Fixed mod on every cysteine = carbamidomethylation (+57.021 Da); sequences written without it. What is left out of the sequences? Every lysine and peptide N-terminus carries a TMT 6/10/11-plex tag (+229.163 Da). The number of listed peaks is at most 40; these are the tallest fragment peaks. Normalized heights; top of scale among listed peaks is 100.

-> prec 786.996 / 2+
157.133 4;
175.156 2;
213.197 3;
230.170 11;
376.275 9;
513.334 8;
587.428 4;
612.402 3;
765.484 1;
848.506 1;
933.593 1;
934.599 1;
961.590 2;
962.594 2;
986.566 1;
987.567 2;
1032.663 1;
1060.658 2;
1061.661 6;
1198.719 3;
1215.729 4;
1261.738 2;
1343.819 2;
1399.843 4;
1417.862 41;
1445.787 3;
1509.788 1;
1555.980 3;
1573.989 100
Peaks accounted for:
* 376.275 = y1
* 513.334 = y2
* 612.402 = y3
* 986.566 = y6
* 587.428 = b1
* 848.506 = b3
* 961.590 = b4
* 1060.658 = b5
* 933.593 = a4
* 1032.663 = a5
* 230.170 = tag ion
* 934.599 = a4 isotope
Assignment: KTCIVHK
Estimated confidence: 90%
Lower-ranked matches: none
Elemental formula: C62[13C]12H128N15[15N]3O16S | Theoretical neutral mass: 1571.9790 Da | Matched intensity: 19% | Organism: Homo sapiens

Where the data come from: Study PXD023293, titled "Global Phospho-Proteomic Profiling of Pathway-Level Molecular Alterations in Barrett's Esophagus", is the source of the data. The sample was prepared from Homo sapiens. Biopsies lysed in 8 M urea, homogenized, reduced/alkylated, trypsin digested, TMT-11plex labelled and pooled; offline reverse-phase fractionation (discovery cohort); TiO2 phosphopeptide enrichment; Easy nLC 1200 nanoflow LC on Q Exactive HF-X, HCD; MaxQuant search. Sample details: material: esophageal biopsy; multiplexed: Barrett's esophagus, paired adjacent normal and non-Barrett's control biopsies. Peptides were produced with trypsin as the protease. Analysis was carried out on Q Exactive HF-X. Fragment peaks have been charge-reduced to 1+ wherever their charge could be determined.